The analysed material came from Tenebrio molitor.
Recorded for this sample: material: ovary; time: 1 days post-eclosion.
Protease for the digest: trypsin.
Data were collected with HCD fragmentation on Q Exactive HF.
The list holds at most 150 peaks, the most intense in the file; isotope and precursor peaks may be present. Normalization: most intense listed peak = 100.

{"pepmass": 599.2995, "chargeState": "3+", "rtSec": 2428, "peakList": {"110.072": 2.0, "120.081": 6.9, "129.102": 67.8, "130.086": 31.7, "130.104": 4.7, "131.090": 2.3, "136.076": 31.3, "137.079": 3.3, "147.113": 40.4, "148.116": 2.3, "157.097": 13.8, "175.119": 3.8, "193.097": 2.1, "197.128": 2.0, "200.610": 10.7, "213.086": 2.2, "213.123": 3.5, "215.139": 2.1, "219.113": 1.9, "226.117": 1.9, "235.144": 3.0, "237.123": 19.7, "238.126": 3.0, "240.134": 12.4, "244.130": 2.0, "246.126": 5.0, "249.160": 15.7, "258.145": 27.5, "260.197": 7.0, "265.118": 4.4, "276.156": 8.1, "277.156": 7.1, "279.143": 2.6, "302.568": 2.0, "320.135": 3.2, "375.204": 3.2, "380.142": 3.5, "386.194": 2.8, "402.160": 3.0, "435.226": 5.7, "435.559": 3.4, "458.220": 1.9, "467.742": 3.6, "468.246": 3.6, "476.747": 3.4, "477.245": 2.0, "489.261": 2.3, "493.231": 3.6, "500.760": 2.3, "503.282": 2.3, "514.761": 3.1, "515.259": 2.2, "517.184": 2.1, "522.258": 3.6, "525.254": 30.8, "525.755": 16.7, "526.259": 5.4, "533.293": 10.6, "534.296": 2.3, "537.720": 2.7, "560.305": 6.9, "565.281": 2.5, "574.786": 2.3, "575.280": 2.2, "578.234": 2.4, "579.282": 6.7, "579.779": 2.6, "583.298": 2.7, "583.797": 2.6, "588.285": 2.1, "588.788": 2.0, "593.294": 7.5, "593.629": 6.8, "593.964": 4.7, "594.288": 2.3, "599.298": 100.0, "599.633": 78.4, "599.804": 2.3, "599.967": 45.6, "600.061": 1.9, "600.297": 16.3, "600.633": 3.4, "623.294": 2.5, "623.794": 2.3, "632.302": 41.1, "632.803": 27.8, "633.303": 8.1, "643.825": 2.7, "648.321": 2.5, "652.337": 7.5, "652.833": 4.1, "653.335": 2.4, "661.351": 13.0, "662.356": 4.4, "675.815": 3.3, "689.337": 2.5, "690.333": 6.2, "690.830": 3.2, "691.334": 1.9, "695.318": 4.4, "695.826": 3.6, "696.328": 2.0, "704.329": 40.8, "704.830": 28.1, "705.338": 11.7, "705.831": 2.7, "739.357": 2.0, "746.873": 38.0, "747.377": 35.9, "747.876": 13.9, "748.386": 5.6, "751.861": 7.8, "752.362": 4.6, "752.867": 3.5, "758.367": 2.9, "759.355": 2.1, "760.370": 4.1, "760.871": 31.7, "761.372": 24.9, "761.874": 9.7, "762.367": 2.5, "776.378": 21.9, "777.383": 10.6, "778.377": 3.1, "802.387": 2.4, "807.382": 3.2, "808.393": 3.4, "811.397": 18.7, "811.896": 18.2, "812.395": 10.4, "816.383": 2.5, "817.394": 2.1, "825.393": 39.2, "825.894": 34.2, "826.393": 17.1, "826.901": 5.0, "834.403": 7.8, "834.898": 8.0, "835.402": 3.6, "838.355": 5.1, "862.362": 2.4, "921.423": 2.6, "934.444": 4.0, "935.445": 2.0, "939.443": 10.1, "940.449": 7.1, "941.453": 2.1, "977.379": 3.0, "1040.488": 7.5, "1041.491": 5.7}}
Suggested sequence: YLTDRREDVDSGLEK
P(correct): 99%
Other contenders: none
Formula: C75H122N22O29 | Backbone bonds with an ion: 10 of 14 | Measured neutral mass: 1794.877 Da | Residues whose order the peaks leave open: Y1-L2, T3-D4, R5-E7
Annotation: y1 (147.113); y2 (276.156); y5 (533.293); y6 (648.321); y11++ (652.337); y13++ (760.370); b4 (493.231); b7++ (467.742); b8++ (525.254); b9++ (574.786); b10++ (632.302); b11++ (675.815); b12++ (704.329); b13++ (760.871); b14++ (825.393); y1-H2O (129.102); y1-NH3 (130.086); y2-H2O (258.145); y10-H2O++ (565.281); y11-NH3++ (643.825); y14-NH3++ (808.393); b10-H2O++ (623.294); b12-H2O++ (695.318); b13-H2O++ (751.861); b14-H2O++ (816.383); a2 (249.160); precursor-H2O+++ (593.294); precursor+++ (599.298); int LT-H2O (197.128); int LT (215.139); imm. Y (136.076); y1-H2O isotope (130.104); y1-NH3 isotope (131.090); imm. Y isotope (137.079); y1 isotope (148.116); b7++ isotope (468.246); b8++ isotope (525.755); b8++ 2nd isotope (526.259); y5 isotope (534.296); precursor-H2O+++ isotope (593.629); precursor-H2O+++ 2nd isotope (593.964); precursor+++ isotope (599.633); precursor+++ 2nd isotope (599.967); precursor+++ 3rd isotope (600.297); b10-H2O++ isotope (623.794); b10++ isotope (632.803); b10++ 2nd isotope (633.303); y11++ isotope (652.833); y11++ 2nd isotope (653.335); b12-H2O++ isotope (695.826); b12-H2O++ 2nd isotope (696.328); b12++ isotope (704.830); b12++ 2nd isotope (705.338); b13-H2O++ isotope (752.362); b13-H2O++ 2nd isotope (752.867); b13++ isotope (761.372); b13++ 2nd isotope (761.874); b14++ isotope (825.894); b14++ 2nd isotope (826.393); b14++ 3rd isotope (826.901)
Probably co-isolated: GVTYDTGGADIK, charge 2, m/z 598.79; its peaks: b2 (157.097); y2 (260.197); y5 (503.282); y6 (560.305); y7 (661.351); y8 (776.378); y9 (939.443); y10 (1040.488)